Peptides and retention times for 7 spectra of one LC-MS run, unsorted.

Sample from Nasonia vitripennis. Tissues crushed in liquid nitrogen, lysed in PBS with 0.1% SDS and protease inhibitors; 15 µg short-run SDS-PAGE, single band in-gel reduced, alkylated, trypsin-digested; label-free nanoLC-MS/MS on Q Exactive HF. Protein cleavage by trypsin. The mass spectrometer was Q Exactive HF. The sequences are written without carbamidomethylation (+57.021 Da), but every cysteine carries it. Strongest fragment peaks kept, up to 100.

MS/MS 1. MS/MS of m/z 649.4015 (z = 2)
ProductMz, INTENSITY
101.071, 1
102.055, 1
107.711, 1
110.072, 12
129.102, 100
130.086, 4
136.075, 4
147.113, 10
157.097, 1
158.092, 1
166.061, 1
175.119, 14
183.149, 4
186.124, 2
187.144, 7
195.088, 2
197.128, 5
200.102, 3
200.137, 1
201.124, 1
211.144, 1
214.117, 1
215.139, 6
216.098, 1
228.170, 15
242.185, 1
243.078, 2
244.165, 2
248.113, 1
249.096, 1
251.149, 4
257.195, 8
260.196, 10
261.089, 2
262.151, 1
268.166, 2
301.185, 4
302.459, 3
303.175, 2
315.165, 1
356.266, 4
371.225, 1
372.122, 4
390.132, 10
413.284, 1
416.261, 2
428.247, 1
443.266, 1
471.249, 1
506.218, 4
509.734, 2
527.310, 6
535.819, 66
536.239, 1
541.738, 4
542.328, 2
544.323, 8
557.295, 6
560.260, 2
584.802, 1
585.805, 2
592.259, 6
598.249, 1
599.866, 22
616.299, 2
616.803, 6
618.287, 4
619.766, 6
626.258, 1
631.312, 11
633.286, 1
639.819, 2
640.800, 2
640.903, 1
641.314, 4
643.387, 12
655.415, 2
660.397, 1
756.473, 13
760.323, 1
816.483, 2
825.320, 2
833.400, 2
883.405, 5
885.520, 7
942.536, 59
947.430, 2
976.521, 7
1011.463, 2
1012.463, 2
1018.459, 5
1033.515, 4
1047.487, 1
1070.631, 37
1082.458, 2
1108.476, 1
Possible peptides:
1) VKKGEIVQLQR (prob. 99%)
Fragment annotation: 101.07 -> Q immonium, 102.06 -> E immonium, 158.09 -> y1-NH3, 175.12 -> y1, 186.12 -> KG internal, 211.14 -> b2-NH3, 228.17 -> b2, 257.20 -> KK internal, 303.18 -> y2, 315.17 -> KGE internal, 356.27 -> b3, 413.28 -> b4, 416.26 -> y3, 428.25 -> KGEI internal, 443.27 -> y7++, 527.31 -> y9-NH3++, 535.82 -> y9++, 542.33 -> b5, 544.32 -> y4, 599.87 -> y10++, 643.39 -> y5, 655.42 -> b6, 756.47 -> y6, 885.52 -> y7, 942.54 -> y8, 1070.63 -> y9
RT (min): 19.9

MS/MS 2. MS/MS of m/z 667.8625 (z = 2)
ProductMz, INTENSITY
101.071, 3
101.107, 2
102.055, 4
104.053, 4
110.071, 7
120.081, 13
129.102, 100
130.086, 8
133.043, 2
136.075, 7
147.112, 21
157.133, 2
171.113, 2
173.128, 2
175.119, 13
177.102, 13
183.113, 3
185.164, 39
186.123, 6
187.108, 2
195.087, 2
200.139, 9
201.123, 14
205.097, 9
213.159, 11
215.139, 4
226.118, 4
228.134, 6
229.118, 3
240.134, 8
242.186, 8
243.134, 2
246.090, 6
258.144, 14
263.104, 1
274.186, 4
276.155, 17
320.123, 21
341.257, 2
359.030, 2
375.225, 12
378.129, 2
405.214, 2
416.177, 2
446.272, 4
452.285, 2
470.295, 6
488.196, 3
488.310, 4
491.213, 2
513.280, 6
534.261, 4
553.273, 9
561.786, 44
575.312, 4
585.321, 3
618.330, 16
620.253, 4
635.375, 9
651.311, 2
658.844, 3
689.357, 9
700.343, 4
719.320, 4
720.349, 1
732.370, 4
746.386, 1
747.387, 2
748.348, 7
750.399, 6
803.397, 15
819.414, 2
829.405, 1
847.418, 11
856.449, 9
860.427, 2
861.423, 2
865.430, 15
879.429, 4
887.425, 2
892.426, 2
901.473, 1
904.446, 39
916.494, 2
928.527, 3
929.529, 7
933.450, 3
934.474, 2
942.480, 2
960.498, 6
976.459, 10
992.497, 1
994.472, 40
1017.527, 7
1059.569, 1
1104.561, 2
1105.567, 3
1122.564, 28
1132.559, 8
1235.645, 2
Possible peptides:
1) VLKEDDFLVEK (prob. 99%)
Fragment annotation: 101.11 -> K immonium, 102.06 -> E immonium, 120.08 -> F immonium, 129.10 -> y1-H2O, 130.09 -> y1-NH3, 147.11 -> y1, 185.16 -> a2, 201.12 -> VE-CO internal, 213.16 -> b2, 229.12 -> VE internal, 242.19 -> LK internal, 258.14 -> y2-H2O, 263.10 -> DF internal, 276.16 -> y2, 341.26 -> b3, 375.23 -> y3, 378.13 -> DDF internal, 452.29 -> b4-H2O, 470.30 -> b4, 488.20 -> KEDD internal, 488.31 -> y4, 491.21 -> DDFL internal, 553.27 -> y9-NH3++, 561.79 -> y9++, 585.32 -> b5, 618.33 -> y10++, 635.38 -> y5, 700.34 -> b6, 750.40 -> y6, 829.41 -> b7-H2O, 847.42 -> b7, 865.43 -> y7, 942.48 -> b8-H2O, 960.50 -> b8, 976.46 -> y8-H2O, 994.47 -> y8, 1059.57 -> b9, 1104.56 -> y9-H2O, 1105.57 -> y9-H2O M+1, 1122.56 -> y9, 1235.65 -> y10
Probably mixed in: GFDITNNEATVR, 2+, precursor 668.83. Ions: 175.12 -> y1, 205.10 -> b2, 274.19 -> y2, 320.12 -> b3, 446.27 -> y4, 575.31 -> y5, 689.36 -> y6, 803.40 -> y7, 904.45 -> y8, 1017.53 -> y9, 1132.56 -> y10
RT (min): 46.8

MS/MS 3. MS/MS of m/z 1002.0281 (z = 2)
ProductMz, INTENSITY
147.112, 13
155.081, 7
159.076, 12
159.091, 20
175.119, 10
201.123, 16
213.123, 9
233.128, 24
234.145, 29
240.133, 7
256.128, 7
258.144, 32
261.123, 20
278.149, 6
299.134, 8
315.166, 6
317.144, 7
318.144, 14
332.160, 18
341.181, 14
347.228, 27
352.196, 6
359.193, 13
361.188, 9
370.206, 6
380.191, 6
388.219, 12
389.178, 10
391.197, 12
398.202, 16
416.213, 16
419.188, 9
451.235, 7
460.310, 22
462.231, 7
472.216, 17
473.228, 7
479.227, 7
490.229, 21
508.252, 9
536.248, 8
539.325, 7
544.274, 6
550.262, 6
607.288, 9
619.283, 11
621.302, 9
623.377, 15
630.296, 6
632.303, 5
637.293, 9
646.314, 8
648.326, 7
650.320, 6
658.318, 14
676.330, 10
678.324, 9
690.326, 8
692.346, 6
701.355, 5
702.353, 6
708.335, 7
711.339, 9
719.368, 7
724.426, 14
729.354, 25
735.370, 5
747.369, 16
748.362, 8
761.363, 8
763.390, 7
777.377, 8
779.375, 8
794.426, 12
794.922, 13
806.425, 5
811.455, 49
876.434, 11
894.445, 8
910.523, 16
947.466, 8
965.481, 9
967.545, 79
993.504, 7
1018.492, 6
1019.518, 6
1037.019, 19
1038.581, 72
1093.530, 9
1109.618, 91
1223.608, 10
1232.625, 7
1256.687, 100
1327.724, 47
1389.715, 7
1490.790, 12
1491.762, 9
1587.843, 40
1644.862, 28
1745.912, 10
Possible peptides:
1) TGVTGPYAFAAGVSTYLLSK (prob. 99%)
Fragment annotation: 147.11 -> y1, 155.08 -> GP internal, 159.08 -> b2, 201.12 -> VT internal, 233.13 -> PY-CO internal, 234.15 -> y2, 240.13 -> b3-H2O, 256.13 -> TGP internal, 258.14 -> b3, 261.12 -> PY internal, 315.17 -> GVTG internal, 318.14 -> GPY internal, 332.16 -> PYA internal, 341.18 -> b4-H2O, 347.23 -> y3, 359.19 -> b4, 361.19 -> AFAA internal, 388.22 -> a5, 398.20 -> b5-H2O, 416.21 -> b5, 460.31 -> y4, 479.23 -> PYAF internal, 550.26 -> PYAFA internal, 621.30 -> PYAFAA internal, 623.38 -> y5, 658.32 -> b7-H2O, 676.33 -> b7, 719.37 -> a8, 724.43 -> y6, 729.35 -> b8-H2O, 747.37 -> b8, 794.43 -> y15++, 794.92 -> y15++ M+1, 811.46 -> y7, 876.43 -> b9-H2O, 910.52 -> y8, 947.47 -> b10-H2O, 965.48 -> b10, 967.55 -> y9, 993.50 -> precursor-NH3++, 1018.49 -> b11-H2O, 1038.58 -> y10, 1093.53 -> b12, 1109.62 -> y11, 1256.69 -> y12, 1327.72 -> y13, 1490.79 -> y14, 1587.84 -> y15, 1644.86 -> y16, 1745.91 -> y17
RT (min): 86.0

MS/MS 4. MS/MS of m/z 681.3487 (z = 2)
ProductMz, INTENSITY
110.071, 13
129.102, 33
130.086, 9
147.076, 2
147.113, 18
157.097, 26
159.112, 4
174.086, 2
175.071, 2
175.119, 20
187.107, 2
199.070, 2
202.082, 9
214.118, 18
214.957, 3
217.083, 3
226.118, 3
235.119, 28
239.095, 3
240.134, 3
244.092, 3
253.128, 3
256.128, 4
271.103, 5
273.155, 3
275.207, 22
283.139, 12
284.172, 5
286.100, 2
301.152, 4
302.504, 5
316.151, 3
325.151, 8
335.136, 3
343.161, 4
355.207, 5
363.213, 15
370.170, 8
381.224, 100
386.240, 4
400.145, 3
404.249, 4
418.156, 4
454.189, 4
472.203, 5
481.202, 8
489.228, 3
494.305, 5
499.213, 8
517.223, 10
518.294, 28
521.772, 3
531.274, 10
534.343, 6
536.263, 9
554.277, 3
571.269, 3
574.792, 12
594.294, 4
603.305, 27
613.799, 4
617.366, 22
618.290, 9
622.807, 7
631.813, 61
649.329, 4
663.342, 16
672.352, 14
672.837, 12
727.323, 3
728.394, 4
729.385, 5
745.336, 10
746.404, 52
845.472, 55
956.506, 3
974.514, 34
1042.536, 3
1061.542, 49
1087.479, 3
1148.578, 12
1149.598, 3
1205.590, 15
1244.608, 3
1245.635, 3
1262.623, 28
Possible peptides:
1) VGGSSEVEVNEKK (prob. 99%)
Fragment annotation: 129.10 -> a2, 130.09 -> y1-NH3, 147.08 -> SS-CO internal, 147.11 -> y1, 157.10 -> b2, 175.07 -> SS internal, 199.07 -> SE-H2O internal, 202.08 -> GGS internal, 214.12 -> b3, 217.08 -> SE internal, 244.09 -> NE internal, 273.16 -> a4, 275.21 -> y2, 283.14 -> b4-H2O, 301.15 -> b4, 316.15 -> SEV internal, 325.15 -> EVN-H2O internal, 343.16 -> EVN internal, 370.17 -> b5-H2O, 386.24 -> y3-H2O, 404.25 -> y3, 472.20 -> EVNE internal, 489.23 -> a6, 499.21 -> b6-H2O, 517.22 -> b6, 518.29 -> y4, 531.27 -> y9++, 574.79 -> y10++, 594.29 -> y11-H2O++, 603.31 -> y11++, 617.37 -> y5, 622.81 -> y12-H2O++, 631.81 -> y12++, 672.84 -> precursor-NH3++, 727.32 -> b8-H2O, 728.39 -> y6-H2O, 729.39 -> y6-NH3, 745.34 -> b8, 746.40 -> y6, 845.47 -> y7, 956.51 -> y8-H2O, 974.51 -> y8, 1061.54 -> y9, 1087.48 -> b11, 1148.58 -> y10, 1205.59 -> y11, 1244.61 -> y12-H2O, 1262.62 -> y12
RT (min): 14.5

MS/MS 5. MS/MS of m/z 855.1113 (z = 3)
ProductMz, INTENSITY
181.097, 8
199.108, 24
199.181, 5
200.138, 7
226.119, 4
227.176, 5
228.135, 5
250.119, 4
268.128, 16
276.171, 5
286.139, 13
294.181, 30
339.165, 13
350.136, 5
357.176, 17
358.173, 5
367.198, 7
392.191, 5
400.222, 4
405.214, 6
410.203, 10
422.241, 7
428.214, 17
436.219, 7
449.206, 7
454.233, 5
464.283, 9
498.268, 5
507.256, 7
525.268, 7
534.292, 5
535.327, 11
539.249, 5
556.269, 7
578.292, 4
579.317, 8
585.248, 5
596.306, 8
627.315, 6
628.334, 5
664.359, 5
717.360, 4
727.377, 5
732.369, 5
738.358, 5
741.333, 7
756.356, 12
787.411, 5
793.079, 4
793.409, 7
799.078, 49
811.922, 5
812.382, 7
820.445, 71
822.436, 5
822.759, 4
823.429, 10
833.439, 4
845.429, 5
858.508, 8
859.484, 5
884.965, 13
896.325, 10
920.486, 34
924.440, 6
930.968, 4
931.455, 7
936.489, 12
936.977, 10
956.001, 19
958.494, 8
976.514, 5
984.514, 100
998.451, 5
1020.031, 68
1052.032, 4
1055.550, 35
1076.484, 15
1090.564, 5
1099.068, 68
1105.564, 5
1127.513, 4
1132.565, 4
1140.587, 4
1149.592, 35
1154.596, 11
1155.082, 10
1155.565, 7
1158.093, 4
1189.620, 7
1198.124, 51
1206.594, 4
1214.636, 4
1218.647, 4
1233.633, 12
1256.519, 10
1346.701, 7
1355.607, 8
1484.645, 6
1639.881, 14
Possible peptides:
1) PAPTSAAGAAEPGPPRTELQELQFK (prob. 99%)
Fragment annotation: 181.10 -> PT-H2O internal, 199.11 -> PT internal, 268.13 -> PTS-H2O internal, 276.17 -> y2-H2O, 286.14 -> PTS internal, 294.18 -> y2, 357.18 -> APTS internal, 367.20 -> b4, 405.21 -> y3-NH3, 422.24 -> y3, 428.21 -> PTSAA internal, 436.22 -> b5-H2O, 454.23 -> b5, 507.26 -> b6-H2O, 525.27 -> b6, 535.33 -> y4, 578.29 -> b7-H2O, 596.31 -> b7, 664.36 -> y5, 799.08 -> y23+++, 811.92 -> y14-NH3++, 820.45 -> y14++, 822.76 -> y24+++, 884.97 -> y15++, 920.49 -> y16++, 924.44 -> b11, 956.00 -> y17++, 984.51 -> y18++, 1020.03 -> y19++, 1055.55 -> y20++, 1090.56 -> y21-NH3++, 1099.07 -> y21++, 1140.59 -> y22-H2O++, 1149.59 -> y22++, 1198.12 -> y23++, 1233.63 -> y24++, 1639.88 -> y14
RT (min): 59.0

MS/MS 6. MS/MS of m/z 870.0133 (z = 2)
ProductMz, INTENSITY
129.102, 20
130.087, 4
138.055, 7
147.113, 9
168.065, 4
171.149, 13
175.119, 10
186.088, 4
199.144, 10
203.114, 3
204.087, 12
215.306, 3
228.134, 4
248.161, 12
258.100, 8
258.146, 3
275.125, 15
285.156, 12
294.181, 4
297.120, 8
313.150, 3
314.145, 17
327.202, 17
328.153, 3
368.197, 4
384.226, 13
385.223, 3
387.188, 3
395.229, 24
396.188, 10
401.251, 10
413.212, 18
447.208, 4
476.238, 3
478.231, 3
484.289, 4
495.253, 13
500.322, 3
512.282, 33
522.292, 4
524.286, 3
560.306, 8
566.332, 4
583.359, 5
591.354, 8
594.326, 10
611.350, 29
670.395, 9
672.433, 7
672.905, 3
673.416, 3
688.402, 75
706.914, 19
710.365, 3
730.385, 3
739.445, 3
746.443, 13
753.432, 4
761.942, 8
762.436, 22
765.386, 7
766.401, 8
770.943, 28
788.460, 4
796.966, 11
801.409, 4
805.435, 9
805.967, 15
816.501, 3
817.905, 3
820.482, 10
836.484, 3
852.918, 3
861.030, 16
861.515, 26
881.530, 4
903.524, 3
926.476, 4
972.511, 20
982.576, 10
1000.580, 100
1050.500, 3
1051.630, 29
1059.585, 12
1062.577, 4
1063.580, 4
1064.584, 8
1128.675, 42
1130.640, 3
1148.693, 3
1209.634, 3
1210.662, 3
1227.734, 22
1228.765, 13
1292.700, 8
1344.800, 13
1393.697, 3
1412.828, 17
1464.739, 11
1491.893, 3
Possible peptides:
1) VVQGQVKPSKPPVFTK (prob. 99%)
Fragment annotation: 129.10 -> y1-H2O, 130.09 -> y1-NH3, 147.11 -> y1, 171.15 -> a2, 186.09 -> QG internal, 199.14 -> b2, 228.13 -> VQ internal, 248.16 -> y2, 285.16 -> VQG internal, 294.18 -> PPV internal, 314.15 -> QGQ internal, 327.20 -> b3, 384.23 -> b4, 395.23 -> y3, 413.21 -> VQGQ internal, 484.29 -> a5, 495.25 -> b5-NH3, 512.28 -> b5, 566.33 -> b11-NH3++, 583.36 -> a6, 591.35 -> y5, 594.33 -> b6-NH3, 611.35 -> b6, 670.40 -> y6-H2O, 672.91 -> b13++, 688.40 -> y6, 706.91 -> y13++, 739.45 -> b7, 746.44 -> b14++, 761.94 -> y14-H2O++, 762.44 -> y14-NH3++, 770.94 -> y14++, 788.46 -> b15-NH3++, 796.97 -> b15++, 816.50 -> y7, 820.48 -> y15++, 836.48 -> b8, 861.52 -> precursor-NH3++, 903.52 -> y8, 982.58 -> y9-H2O, 1000.58 -> y9, 1051.63 -> b10, 1128.68 -> y10, 1148.69 -> b11, 1227.73 -> y11, 1344.80 -> b13, 1412.83 -> y13, 1491.89 -> b14
RT (min): 26.5

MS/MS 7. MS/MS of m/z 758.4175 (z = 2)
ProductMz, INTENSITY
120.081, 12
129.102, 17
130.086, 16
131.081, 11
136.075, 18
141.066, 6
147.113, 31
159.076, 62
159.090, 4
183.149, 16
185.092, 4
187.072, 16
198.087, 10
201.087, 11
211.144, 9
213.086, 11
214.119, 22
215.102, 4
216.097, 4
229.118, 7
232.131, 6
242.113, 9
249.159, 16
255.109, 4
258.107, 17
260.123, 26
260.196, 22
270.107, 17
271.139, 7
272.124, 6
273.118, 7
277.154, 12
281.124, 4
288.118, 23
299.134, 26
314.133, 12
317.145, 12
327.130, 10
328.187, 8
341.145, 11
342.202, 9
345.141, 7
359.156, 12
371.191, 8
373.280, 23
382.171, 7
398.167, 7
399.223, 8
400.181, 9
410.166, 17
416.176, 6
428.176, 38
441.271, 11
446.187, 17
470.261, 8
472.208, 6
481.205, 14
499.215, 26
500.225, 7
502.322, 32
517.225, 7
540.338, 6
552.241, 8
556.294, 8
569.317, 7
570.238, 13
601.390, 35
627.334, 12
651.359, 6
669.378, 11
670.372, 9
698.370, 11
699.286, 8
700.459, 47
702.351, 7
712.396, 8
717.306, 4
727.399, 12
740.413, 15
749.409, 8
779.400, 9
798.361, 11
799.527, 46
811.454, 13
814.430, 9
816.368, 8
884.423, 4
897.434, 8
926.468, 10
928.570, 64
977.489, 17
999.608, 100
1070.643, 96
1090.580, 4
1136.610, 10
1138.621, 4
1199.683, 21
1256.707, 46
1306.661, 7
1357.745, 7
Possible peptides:
1) TGTGEAAEVVVELIK (prob. 99%)
Fragment annotation: 129.10 -> y1-H2O, 130.09 -> y1-NH3, 131.08 -> a2, 141.07 -> b2-H2O, 147.11 -> y1, 159.08 -> b2, 187.07 -> GE internal, 198.09 -> GTG-H2O internal, 201.09 -> EA internal, 216.10 -> GTG internal, 229.12 -> EV internal, 232.13 -> a3, 242.11 -> b3-H2O, 258.11 -> GEA internal, 260.12 -> b3, 260.20 -> y2, 270.11 -> TGE-H2O internal, 272.12 -> EAA internal, 288.12 -> TGE internal, 299.13 -> b4-H2O, 317.15 -> b4, 328.19 -> EVV internal, 342.20 -> VEL internal, 345.14 -> GTGE internal, 359.16 -> TGEA internal, 371.19 -> AAEV internal, 373.28 -> y3, 399.22 -> AEVV internal, 428.18 -> b5-H2O, 441.27 -> VVEL internal, 446.19 -> b5, 499.22 -> b6-H2O, 502.32 -> y4, 517.23 -> b6, 601.39 -> y5, 670.37 -> y13-H2O++, 699.29 -> b8-H2O, 700.46 -> y6, 717.31 -> b8, 749.41 -> precursor-H2O++, 798.36 -> b9-H2O, 799.53 -> y7, 816.37 -> b9, 897.43 -> b10-H2O, 928.57 -> y8, 999.61 -> y9, 1070.64 -> y10, 1199.68 -> y11, 1256.71 -> y12, 1357.75 -> y13
RT (min): 81.2